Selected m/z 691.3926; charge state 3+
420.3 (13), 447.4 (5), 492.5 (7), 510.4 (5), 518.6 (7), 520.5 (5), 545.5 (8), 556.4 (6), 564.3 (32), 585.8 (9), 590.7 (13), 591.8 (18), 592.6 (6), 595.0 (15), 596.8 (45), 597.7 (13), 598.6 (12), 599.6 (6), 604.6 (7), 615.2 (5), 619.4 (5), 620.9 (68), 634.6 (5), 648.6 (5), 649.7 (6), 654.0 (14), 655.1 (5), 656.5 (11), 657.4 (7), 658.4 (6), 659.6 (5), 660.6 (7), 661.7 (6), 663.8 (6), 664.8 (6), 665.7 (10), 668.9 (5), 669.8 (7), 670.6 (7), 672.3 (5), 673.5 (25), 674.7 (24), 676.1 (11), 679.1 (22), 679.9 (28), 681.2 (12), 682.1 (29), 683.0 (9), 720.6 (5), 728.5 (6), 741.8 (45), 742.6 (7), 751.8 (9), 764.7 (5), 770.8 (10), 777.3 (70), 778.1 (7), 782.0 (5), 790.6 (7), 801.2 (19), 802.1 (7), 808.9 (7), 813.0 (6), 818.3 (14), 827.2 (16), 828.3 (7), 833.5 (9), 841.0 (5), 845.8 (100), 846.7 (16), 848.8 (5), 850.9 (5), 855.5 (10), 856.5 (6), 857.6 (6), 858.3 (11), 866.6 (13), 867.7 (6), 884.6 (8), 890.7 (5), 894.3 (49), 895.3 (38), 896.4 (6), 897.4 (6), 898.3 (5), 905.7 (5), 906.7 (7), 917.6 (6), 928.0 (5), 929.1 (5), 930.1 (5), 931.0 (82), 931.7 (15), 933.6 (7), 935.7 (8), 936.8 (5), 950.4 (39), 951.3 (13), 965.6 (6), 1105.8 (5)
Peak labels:
  591.8 y10^2
  656.5 y11^2
  741.8 y13^2
  777.3 y14^2
  845.8 y15^2
  564.3 y15^3
  931.0 y17^2
  620.9 y17^3
  654.0 y18^3
  890.7 b9
  595.0 b12^2
Rank 1: LVAVHAGLEAARPLEEQLR - 99%
Formula: C91H154N28O27 | Error: +1.0 ppm | Matched intensity: 34% | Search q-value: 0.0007 | Order not shown by the fragments: A3-V4, G7-L8, A10-R12, P13-R19

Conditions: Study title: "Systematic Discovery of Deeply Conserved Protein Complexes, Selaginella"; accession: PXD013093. This one is from Selaginella moellendorffii. Sample conditions: run type: fraction series; material: green tissue; extract: native protein extract, size exclusion chromatography; fraction: SEC fraction 26. The protease used was trypsin. For these measurements the instrument was Orbitrap Fusion Lumos. Fragments were measured at unit resolution, so match them within 0.5 m/z.